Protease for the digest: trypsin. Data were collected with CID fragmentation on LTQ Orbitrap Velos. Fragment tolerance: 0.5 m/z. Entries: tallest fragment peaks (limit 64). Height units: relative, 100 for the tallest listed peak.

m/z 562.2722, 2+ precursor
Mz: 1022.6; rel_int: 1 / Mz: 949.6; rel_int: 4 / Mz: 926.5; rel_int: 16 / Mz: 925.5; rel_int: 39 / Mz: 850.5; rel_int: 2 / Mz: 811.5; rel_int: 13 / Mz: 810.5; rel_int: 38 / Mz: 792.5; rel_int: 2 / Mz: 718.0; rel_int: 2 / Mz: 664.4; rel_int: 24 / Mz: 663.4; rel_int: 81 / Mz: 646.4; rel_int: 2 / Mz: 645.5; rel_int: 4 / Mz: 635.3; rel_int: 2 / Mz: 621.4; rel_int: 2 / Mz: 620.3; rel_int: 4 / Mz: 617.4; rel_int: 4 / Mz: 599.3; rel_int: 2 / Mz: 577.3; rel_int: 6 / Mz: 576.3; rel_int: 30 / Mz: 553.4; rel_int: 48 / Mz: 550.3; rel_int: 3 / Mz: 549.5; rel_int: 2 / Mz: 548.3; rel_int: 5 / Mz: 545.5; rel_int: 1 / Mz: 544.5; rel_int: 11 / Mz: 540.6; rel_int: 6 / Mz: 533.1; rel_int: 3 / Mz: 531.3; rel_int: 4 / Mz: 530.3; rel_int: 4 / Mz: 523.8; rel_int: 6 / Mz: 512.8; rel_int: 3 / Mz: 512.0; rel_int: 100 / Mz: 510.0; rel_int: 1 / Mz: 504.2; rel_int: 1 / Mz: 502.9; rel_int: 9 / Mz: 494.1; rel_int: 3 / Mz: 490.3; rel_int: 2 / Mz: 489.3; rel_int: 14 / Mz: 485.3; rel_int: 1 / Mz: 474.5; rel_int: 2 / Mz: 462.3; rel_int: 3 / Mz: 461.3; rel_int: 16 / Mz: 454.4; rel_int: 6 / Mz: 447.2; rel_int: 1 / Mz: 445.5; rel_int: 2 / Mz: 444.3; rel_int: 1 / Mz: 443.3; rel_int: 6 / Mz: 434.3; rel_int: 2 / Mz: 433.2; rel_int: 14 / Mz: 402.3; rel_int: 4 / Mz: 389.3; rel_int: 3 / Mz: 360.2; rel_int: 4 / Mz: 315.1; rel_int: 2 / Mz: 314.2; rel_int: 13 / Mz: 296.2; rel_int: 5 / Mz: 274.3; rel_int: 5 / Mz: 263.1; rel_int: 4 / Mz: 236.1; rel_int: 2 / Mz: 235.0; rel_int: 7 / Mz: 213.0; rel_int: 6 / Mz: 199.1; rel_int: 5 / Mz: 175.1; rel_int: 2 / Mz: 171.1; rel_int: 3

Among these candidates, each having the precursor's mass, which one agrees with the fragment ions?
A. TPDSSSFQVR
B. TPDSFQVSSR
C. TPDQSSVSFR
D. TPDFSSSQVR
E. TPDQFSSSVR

Answer: D
Matches among the b and y ions: 12 for A, 10 for B, 8 for C, 17 for D and 10 for E.

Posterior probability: 99%
What each peak is:
171.1,a2
175.1,y1
199.1,b2
274.3,y2
296.2,b3-H2O
314.2,b3
402.3,y3
433.2,a4
443.3,b4-H2O
444.3,b4-H2O M+1
461.3,b4
462.3,b4 M+1
489.3,y4
490.3,y4 M+1
502.9,y9-H2O 2+
512.0,y9 2+
530.3,b5-H2O
548.3,b5
549.5,b5 M+1
553.4,prec-H2O 2+
576.3,y5
577.3,y5 M+1
617.4,b6-H2O
645.5,y6-H2O
663.4,y6
664.4,y6 M+1
810.5,y7
811.5,y7 M+1
850.5,b8
925.5,y8
926.5,y8 M+1
949.6,b9